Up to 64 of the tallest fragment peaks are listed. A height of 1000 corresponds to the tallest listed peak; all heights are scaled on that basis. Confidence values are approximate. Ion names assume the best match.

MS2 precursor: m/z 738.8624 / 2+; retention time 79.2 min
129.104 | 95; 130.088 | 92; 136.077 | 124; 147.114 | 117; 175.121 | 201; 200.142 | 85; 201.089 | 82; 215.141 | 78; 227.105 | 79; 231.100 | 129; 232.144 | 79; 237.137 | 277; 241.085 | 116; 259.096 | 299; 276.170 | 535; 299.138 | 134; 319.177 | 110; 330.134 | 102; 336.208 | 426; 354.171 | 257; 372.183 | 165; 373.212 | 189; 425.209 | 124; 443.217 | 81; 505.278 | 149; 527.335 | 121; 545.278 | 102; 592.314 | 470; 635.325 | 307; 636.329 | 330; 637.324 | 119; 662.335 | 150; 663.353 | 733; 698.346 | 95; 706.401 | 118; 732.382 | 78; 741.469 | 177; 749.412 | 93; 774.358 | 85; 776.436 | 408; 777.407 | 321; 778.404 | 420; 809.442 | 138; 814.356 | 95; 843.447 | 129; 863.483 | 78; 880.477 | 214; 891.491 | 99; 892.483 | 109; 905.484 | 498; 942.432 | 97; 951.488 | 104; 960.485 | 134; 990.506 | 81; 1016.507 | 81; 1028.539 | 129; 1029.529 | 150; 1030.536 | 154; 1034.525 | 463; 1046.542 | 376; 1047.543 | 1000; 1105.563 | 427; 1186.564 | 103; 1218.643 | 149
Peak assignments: 175.121: y1 | 232.144: y2 | 319.177: y3 | 505.278: y5 | 592.314: y6 | 663.353: y7 | 776.436: y8 | 905.484: y9 | 1034.525: y10 | 1105.563: y11 | 1218.643: y12 | 259.096: b2 | 372.183: b3 | 443.217: b4 | 1016.507: y10-H2O | 241.085: b2-H2O | 354.171: b3-H2O | 425.209: b4-H2O | 231.100: a2 | 330.134: int AEE
Match: EELAEELASSVSGR (prob. 99%)
Modified residues: none | Elemental formula: C60H101N17O26 | Monoisotopic mass: 1475.7104 Da | Share of listed intensity explained: 39% | Bond coverage: 11 of 13 | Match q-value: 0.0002 | Precursor neutral mass: 1475.710 Da | Residues whose order the peaks leave open: S10-V11

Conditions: Source species: Sus scrofa. The study compares the proteomes of decellularized extracellular matrix (dECM) biomaterials from two porcine tissue sources. Native vocal fold tissue, vocal fold dECM, and a commercial small intestinal submucosa dECM were each analysed in six runs. The sample: material: small intestinal submucosa; treatment: decellularized (commercial). enzyme=trypsin. The data come from Orbitrap Fusion.